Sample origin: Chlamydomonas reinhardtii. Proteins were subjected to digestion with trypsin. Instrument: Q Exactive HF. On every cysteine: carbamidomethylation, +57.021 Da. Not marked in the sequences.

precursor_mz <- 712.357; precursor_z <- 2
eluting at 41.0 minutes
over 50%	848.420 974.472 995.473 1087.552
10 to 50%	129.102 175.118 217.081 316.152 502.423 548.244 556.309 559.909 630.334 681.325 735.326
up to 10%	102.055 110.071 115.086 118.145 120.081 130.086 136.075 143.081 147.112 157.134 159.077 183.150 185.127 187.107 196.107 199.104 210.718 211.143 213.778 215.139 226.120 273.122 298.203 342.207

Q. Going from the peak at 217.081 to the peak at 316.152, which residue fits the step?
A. The match is valine (V): gap 99.071, residue mass 99.068.

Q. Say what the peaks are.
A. 175.118 [y1 +R], 735.326 [y6], 848.420 [y7 +L], 995.473 [y8 +F], 217.081 [b2 +SE], 316.152 [b3 +V], 102.055 [immonium E], 120.081 [immonium F]

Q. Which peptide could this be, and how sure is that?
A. SEVLFLETNSER
Match probability: 0.99
Runners-up: none

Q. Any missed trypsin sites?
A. It has none.

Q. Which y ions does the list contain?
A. y1, y6, y7 and y8.

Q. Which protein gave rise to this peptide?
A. Uncharacterized protein (CHLRE_03g182600v5, A8JH69), residues 212 to 223.

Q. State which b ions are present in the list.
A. b2 and b3.